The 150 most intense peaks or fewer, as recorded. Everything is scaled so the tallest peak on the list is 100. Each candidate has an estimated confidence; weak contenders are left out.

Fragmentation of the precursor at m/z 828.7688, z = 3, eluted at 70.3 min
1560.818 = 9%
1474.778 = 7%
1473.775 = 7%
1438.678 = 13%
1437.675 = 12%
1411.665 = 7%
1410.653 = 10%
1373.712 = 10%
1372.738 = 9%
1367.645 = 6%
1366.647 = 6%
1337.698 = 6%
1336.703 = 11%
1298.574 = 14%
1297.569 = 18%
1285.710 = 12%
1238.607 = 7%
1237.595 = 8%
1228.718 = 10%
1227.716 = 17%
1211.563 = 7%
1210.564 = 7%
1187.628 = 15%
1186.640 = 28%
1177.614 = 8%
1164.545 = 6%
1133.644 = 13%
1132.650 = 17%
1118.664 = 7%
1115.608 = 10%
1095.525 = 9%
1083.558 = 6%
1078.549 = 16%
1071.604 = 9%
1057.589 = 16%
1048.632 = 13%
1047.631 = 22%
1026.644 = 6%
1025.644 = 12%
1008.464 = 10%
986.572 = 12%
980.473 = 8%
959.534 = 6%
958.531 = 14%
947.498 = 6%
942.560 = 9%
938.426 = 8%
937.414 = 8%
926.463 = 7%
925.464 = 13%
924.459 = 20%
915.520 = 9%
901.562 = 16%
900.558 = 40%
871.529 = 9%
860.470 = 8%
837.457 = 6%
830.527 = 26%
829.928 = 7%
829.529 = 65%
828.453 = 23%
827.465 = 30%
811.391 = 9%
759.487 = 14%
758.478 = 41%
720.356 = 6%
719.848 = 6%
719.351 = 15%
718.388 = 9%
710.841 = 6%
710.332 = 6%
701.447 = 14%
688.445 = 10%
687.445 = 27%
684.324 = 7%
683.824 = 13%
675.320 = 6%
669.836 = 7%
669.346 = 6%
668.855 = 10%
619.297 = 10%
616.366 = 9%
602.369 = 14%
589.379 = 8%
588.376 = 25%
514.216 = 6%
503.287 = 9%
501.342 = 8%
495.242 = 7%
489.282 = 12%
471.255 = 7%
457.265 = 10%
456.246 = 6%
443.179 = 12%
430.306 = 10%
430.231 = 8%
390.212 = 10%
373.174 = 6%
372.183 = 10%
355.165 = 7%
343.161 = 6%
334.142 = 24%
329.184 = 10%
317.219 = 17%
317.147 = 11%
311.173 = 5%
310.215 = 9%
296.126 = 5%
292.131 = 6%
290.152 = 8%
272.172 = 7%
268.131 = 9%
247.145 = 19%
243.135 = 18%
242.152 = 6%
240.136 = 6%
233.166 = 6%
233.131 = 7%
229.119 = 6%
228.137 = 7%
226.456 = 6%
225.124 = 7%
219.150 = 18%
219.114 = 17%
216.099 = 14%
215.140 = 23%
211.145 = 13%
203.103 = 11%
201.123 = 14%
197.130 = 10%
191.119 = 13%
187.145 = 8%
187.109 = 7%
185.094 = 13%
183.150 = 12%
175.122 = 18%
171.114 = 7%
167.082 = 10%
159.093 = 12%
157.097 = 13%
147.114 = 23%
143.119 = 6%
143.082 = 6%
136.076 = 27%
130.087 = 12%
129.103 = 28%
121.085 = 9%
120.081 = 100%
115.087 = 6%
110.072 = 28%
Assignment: TTNLPHM(ox)LPSEEAFAAAVSALGIK
Match confidence: very strong
Modifications: oxidation on M7; Formula: C110H178N28O35S; Theoretical neutral mass: 2483.2730 Da; Precursor neutral mass: 2483.285 Da
Identified fragments:
| m/z | ion |
|---|---|
| 110.072 | imm H |
| 120.081 | imm F |
| 121.085 | imm F M+1 |
| 129.103 | y1-H2O |
| 130.087 | y1-NH3 |
| 147.114 | y1 |
| 185.094 | b2-H2O |
| 203.103 | b2 |
| 242.152 | AAV internal |
| 290.152 | AFA internal |
| 311.173 | TNL-H2O internal |
| 317.147 | b3 |
| 317.219 | y3 |
| 329.184 | TNL internal |
| 430.231 | b4 |
| 430.306 | y4 |
| 443.179 | PSEE internal |
| 495.242 | LPHM(ox) internal |
| 501.342 | y5 |
| 514.216 | PSEEA internal |
| 588.376 | y6 |
| 589.379 | y6 M+1 |
| 619.297 | b11++ |
| 675.320 | b12-NH3++ |
| 683.824 | b12++ |
| 684.324 | b12++ M+1 |
| 687.445 | y7 |
| 688.445 | y7 M+1 |
| 710.332 | b13-H2O++ |
| 719.351 | b13++ |
| 719.848 | b13++ M+1 |
| 720.356 | b13++ M+2 |
| 758.478 | y8 |
| 759.487 | y8 M+1 |
| 811.391 | b7 |
| 837.457 | y17++ |
| 860.470 | b8-CH4SO |
| 900.558 | y10 |
| 901.562 | y10 M+1 |
| 924.459 | b8 |
| 1047.631 | y11 |
| 1048.632 | y11 M+1 |
| 1118.664 | y12 |
| 1237.595 | b11 |
| 1238.607 | b11 M+1 |
| 1366.647 | b12 |
| 1367.645 | b12 M+1 |
| 1437.675 | b13 |
| 1438.678 | b13 M+1 |
| 1560.818 | y16 |
Another precursor seems to contribute: LTLEPAAGGDQTTLEADVVLVSAGR/3 at m/z 828.44, with b2 215.140, y4 390.212, b4 457.265, y5 489.282, y6 602.369, b10 925.464, y10 986.572, y11 1115.608

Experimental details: Protease for the digest: trypsin. Tandem mass spectra were obtained by HCD.